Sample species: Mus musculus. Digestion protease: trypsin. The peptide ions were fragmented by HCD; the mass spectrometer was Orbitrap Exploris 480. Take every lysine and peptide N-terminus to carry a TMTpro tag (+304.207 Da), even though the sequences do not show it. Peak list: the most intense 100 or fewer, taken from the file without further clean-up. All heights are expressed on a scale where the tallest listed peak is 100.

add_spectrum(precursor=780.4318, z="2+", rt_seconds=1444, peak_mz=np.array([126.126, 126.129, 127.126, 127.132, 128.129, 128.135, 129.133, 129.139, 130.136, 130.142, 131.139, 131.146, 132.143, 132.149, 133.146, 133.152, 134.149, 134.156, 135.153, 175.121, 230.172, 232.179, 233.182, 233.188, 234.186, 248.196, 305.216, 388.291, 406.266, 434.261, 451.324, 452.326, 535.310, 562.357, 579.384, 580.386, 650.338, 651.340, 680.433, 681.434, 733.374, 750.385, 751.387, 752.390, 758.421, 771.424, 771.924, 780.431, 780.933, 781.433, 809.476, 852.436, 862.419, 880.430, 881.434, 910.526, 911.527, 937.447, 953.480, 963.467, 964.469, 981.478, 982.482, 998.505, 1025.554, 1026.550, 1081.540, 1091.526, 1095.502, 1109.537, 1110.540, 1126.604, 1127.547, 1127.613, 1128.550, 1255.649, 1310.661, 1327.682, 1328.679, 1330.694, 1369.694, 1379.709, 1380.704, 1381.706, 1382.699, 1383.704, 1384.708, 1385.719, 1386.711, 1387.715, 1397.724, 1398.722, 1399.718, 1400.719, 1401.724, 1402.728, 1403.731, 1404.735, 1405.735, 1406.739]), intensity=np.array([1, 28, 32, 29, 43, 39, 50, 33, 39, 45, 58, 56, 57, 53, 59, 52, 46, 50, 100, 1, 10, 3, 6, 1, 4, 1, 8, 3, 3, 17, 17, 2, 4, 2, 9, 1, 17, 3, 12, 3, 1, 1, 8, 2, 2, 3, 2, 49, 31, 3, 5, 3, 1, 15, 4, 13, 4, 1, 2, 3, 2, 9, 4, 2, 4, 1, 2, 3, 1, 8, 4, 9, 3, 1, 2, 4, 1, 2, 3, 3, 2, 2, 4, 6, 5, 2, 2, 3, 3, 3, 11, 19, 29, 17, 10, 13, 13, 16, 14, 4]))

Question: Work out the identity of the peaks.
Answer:
  451.32 y1
  579.38 y2
  680.43 y3
  809.48 y4
  910.53 y5
  1025.55 y6
  1126.60 y7
  434.26 b1
  535.31 b2
  650.34 b3
  751.39 b4
  880.43 b5
  981.48 b6
  1109.54 b7
  562.36 y2-NH3
  733.37 b4-H2O
  862.42 b5-H2O
  963.47 b6-H2O
  1091.53 b7-H2O
  406.27 a1
  852.44 a5
  953.48 a6
  1081.54 a7
  771.42 parent-H2O++
  780.43 parent++
  305.22 whole tag
  126.13 tag reporter
  126.13 tag reporter
  127.13 tag reporter
  127.13 tag reporter
  128.13 tag reporter
  128.14 tag reporter
  129.13 tag reporter
  129.14 tag reporter
  130.14 tag reporter
  130.14 tag reporter
  131.14 tag reporter
  131.15 tag reporter
  132.14 tag reporter
  132.15 tag reporter
  133.15 tag reporter
  133.15 tag reporter
  134.15 tag reporter
  134.16 tag reporter
  135.15 tag reporter
  452.33 y1 isotope
  580.39 y2 isotope
  651.34 b3 isotope
  681.43 y3 isotope
  752.39 b4 isotope
  771.92 parent-H2O++ isotope
  780.93 parent++ isotope
  781.43 parent++ 2nd isotope
  881.43 b5 isotope
  911.53 y5 isotope
  964.47 b6-H2O isotope
  982.48 b6 isotope
  1026.55 y6 isotope
  1110.54 b7 isotope
  1127.61 y7 isotope

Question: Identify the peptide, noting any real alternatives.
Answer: ETDTETQK
ID confidence: secure